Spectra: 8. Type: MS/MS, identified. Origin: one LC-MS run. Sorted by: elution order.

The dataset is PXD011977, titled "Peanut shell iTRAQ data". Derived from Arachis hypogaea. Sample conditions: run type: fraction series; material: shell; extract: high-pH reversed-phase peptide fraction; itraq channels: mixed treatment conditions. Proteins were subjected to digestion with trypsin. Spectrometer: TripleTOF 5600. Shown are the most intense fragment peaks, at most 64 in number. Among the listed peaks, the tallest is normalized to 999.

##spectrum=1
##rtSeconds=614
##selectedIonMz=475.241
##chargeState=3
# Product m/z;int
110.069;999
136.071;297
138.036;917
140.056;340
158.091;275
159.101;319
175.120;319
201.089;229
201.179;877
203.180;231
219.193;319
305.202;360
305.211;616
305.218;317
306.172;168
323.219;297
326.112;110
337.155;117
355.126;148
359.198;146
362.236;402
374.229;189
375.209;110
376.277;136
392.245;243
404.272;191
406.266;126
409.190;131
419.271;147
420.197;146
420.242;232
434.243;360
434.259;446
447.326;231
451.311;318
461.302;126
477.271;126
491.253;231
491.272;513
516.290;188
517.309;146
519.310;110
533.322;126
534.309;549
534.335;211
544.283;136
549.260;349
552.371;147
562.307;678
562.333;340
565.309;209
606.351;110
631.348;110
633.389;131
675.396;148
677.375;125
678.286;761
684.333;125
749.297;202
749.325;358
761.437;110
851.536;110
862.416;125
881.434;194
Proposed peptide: (itraq8)-EGALAEENMR (very high, 99%)
Fragment annotation: 175.120 -> y1+ | 420.197 -> y3+ | 678.286 -> y5+ | 749.325 -> y6+ | 862.416 -> y7+ | 434.259 -> b1+ | 491.272 -> b2+ | 562.307 -> b3+ | 675.396 -> b4+ | 158.091 -> y1-NH3+ | 406.266 -> a1+ | 534.309 -> a3+ | 305.211 -> intact tag

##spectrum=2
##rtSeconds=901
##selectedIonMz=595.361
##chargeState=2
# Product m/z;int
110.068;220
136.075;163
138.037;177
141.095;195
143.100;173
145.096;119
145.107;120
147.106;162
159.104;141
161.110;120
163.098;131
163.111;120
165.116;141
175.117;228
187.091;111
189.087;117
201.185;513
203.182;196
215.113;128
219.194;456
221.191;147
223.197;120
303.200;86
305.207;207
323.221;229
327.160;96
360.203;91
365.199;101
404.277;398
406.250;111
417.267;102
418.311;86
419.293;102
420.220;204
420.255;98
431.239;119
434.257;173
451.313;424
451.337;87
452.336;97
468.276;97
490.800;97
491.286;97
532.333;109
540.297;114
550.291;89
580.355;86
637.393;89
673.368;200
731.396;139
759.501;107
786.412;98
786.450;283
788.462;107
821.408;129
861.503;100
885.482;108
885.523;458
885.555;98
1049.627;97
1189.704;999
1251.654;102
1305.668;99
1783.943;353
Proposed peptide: (itraq8)-VLLEAQGR (high, 90%)
Fragment annotation: 175.117 -> y1+ | 360.203 -> y3+ | 431.239 -> y4+ | 673.368 -> y6+ | 786.450 -> y7+ | 404.277 -> b1+ | 759.501 -> b4+ | 215.113 -> y2-NH3+

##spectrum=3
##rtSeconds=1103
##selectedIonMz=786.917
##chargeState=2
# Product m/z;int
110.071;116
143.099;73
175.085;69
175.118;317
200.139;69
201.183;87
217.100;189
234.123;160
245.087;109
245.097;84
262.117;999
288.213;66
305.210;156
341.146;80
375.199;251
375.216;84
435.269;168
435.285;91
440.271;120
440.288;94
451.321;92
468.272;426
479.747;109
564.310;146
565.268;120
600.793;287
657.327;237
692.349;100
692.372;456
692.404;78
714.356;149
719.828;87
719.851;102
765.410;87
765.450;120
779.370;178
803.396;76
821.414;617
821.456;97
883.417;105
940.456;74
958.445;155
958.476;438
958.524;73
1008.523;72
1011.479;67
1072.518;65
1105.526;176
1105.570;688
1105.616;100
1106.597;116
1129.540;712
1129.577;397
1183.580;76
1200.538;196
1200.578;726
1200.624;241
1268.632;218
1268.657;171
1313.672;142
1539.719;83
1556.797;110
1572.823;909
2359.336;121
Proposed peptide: (itraq8)-YPQDVYSQIR (high, 90%)
Fragment annotation: 175.118 -> y1+ | 765.410 -> y6+ | 1008.523 -> y8+ | 1105.570 -> y9+ | 468.272 -> b1+ | 1268.632 -> b8-NH3+ | 440.288 -> a1+ | 1572.823 -> parent+ | 305.210 -> intact tag

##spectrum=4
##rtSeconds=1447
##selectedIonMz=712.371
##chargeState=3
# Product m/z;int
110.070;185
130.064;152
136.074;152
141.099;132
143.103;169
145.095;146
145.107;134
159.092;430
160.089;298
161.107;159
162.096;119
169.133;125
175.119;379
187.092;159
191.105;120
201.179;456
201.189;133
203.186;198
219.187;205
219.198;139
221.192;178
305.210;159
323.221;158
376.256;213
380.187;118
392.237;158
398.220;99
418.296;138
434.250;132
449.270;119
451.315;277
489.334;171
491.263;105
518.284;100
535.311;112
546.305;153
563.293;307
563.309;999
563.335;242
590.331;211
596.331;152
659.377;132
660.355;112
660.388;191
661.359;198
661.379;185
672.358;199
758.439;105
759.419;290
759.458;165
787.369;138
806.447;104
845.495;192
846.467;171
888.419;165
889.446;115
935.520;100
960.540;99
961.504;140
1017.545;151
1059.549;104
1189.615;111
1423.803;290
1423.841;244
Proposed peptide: (itraq8)-ADVAC(cam)LTIVTDGGSAGPAR (high, 90%)
Fragment annotation: 175.119 -> y1+ | 787.369 -> y9+ | 888.419 -> y10+ | 376.256 -> b1+ | 661.379 -> b4+ | 1017.545 -> b7-H2O+ | 305.210 -> intact tag

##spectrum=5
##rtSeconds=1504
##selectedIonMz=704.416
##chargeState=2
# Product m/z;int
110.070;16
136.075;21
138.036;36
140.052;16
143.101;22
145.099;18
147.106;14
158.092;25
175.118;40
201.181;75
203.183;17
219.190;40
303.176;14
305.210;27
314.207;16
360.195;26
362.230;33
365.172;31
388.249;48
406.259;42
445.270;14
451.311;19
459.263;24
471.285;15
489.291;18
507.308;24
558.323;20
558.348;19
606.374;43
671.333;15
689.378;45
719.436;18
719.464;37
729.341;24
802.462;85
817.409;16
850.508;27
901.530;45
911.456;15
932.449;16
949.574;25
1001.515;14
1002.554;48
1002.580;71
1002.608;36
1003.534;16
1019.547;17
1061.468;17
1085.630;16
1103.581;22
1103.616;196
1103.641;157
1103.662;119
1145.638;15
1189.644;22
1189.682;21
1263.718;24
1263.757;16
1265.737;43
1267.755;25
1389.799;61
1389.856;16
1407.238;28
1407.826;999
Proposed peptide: (itraq8)-TTVLMVVGAGR (very high, 99%)
Fragment annotation: 175.118 -> y1+ | 303.176 -> y3+ | 360.195 -> y4+ | 459.263 -> y5+ | 689.378 -> y7+ | 802.462 -> y8+ | 901.530 -> y9+ | 1002.580 -> y10+ | 406.259 -> b1+ | 507.308 -> b2+ | 606.374 -> b3+ | 719.464 -> b4+ | 850.508 -> b5+ | 949.574 -> b6+ | 158.092 -> y1-NH3+ | 489.291 -> b2-H2O+ | 1407.826 -> parent+ | 305.210 -> intact tag

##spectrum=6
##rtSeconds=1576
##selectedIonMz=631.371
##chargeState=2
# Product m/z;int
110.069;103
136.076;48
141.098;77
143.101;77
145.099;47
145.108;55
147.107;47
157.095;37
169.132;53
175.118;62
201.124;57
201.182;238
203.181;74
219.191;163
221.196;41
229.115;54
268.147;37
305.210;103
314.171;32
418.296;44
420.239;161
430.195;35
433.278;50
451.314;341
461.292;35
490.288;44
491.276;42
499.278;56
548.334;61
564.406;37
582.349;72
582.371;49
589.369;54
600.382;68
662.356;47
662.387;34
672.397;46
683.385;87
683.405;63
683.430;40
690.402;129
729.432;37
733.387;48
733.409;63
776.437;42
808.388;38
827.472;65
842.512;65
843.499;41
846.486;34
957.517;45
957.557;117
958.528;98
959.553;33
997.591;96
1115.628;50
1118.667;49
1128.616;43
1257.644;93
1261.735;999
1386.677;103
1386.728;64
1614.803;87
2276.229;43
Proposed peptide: (itraq8)-DLEALIQR (high, 90%)
Fragment annotation: 175.118 -> y1+ | 600.382 -> y5+ | 729.432 -> y6+ | 842.512 -> y7+ | 420.239 -> b1+ | 662.356 -> b3+ | 733.409 -> b4+ | 846.486 -> b5+ | 959.553 -> b6+ | 1261.735 -> parent+ | 305.210 -> intact tag

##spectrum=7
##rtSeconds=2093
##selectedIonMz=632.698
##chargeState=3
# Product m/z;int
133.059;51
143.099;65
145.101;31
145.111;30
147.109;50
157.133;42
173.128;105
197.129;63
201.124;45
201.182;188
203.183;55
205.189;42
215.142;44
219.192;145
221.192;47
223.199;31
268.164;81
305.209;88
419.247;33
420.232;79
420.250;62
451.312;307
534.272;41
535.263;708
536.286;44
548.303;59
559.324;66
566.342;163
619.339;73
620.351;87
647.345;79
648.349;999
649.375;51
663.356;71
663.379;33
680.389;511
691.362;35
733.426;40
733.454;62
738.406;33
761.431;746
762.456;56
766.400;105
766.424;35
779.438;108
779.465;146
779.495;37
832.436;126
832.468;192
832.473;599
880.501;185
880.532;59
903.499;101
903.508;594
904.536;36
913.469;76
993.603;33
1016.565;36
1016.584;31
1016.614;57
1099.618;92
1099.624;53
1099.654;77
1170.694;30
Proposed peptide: (itraq8)-DDLIAALTVNDK(itraq8) (very high, 99%)
Fragment annotation: 451.312 -> y1+ | 566.342 -> y2+ | 680.389 -> y3+ | 779.465 -> y4+ | 880.501 -> y5+ | 993.603 -> y6+ | 420.232 -> b1+ | 535.263 -> b2+ | 648.349 -> b3+ | 761.431 -> b4+ | 832.473 -> b5+ | 903.508 -> b6+ | 1016.584 -> b7+ | 663.356 -> y3-NH3+ | 559.324 -> y8-H2O++ | 1099.624 -> b8-H2O+ | 620.351 -> a3+ | 173.128 -> internal-TV-CO | 201.124 -> internal-TV

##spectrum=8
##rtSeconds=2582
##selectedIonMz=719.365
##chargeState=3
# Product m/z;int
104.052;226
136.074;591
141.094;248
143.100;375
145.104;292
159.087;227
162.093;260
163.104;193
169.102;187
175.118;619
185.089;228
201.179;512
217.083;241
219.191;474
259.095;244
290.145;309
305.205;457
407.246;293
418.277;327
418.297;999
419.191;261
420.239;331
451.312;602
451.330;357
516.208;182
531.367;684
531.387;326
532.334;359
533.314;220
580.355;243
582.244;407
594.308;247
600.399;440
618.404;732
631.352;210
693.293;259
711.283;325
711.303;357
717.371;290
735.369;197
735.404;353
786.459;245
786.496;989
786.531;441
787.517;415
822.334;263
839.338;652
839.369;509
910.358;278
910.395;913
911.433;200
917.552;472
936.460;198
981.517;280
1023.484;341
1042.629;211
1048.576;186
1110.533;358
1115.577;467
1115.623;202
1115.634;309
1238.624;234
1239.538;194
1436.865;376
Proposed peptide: (itraq8)-LISPAMESLAQEYEDR (very high, 99%)
Fragment annotation: 175.118 -> y1+ | 290.145 -> y2+ | 419.191 -> y3+ | 582.244 -> y4+ | 711.303 -> y5+ | 839.338 -> y6+ | 910.395 -> y7+ | 1023.484 -> y8+ | 1239.538 -> y10+ | 418.297 -> b1+ | 531.387 -> b2+ | 618.404 -> b3+ | 786.496 -> b5+ | 917.552 -> b6+ | 693.293 -> y5-H2O+ | 822.334 -> y6-NH3+ | 600.399 -> b3-H2O+ | 1115.623 -> b8-H2O+ | 217.083 -> internal-ES | 516.208 -> internal-PAMES | 104.052 -> imm M | 136.074 -> imm Y